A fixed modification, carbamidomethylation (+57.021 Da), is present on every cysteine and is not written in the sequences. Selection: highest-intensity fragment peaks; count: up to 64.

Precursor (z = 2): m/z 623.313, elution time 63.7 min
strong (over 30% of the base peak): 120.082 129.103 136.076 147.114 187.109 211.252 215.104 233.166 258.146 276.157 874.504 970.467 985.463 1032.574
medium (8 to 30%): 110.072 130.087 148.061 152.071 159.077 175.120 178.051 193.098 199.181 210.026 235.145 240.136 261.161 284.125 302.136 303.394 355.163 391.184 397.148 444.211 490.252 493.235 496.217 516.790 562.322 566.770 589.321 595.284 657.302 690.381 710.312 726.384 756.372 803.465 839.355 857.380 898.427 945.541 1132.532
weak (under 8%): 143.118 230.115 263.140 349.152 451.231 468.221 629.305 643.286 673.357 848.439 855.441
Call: IFSGDHVVDEK
Confidence: very strong
Elemental formula: C55H84N14O19
Theoretical neutral mass: 1244.6037 Da
Backbone bonds with an ion: 9 of 10
Precursor neutral mass: 1244.611 Da
Order not shown by the fragments: G4-D5
Annotated peaks: y9 at 985.463, a2 at 233.166, immonium F at 120.082, y1-H2O at 129.103, y2-H2O at 258.146, y2 at 276.157, b9 at 970.467, y1 at 147.114, b2 at 261.161, y10 at 1132.532, y1-NH3 at 130.087, y6 at 726.384, y8 at 898.427, y10 2+ at 566.770, y4 at 490.252, b7 at 756.372, y3 at 391.184, immonium H at 110.072, internal SGDH at 397.148, b6 at 657.302, y9 2+ at 493.235, y5 at 589.321, internal DHVV at 451.231, a6 at 629.305, b8 at 855.441
Probable co-eluting peptide: DVSAALQTAKDK (2+), giving b2 at 215.104, b3 at 302.136, b5 at 444.211, y5 at 562.322, y6 at 690.381, y7 at 803.465, y8 at 874.504, y9 at 945.541, y10 at 1032.574

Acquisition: The biological material was derived from Drosophila melanogaster. Larvae grown on holidic food with light or isotope-labelled serine; total larval proteins reduced, alkylated, trypsin-digested, desalted on C18; LC-MS/MS on Q Exactive HF. The proteins were cleaved with trypsin. Peptide fragmentation: HCD.